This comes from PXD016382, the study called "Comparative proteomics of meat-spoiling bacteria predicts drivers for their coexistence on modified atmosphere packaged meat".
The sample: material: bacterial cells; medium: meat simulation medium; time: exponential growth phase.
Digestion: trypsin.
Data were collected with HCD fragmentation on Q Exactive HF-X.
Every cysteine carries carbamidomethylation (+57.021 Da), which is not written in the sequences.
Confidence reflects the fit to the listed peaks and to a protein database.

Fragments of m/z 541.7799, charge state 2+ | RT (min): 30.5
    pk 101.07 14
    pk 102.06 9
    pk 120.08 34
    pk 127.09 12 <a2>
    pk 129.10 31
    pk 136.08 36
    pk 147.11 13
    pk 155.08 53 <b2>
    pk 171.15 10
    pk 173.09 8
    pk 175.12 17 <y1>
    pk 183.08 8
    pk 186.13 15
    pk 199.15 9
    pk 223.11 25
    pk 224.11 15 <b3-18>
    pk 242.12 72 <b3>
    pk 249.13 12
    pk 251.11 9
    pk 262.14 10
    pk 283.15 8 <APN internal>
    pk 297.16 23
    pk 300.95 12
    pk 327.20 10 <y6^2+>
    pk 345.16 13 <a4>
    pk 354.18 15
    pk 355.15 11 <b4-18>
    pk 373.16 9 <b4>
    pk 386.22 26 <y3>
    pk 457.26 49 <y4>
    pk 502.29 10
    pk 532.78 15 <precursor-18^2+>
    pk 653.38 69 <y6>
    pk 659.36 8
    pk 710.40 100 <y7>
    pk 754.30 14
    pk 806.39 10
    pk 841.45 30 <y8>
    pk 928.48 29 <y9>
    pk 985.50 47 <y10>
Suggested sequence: PGSMGPVAPNR
Estimated confidence: 0.99
PTMs: none; Error: +10.5 ppm; Matched intensity: 64%; Bonds covered: 8 of 10; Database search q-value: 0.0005; Stretches of unproven order: P6-V7, P9-N10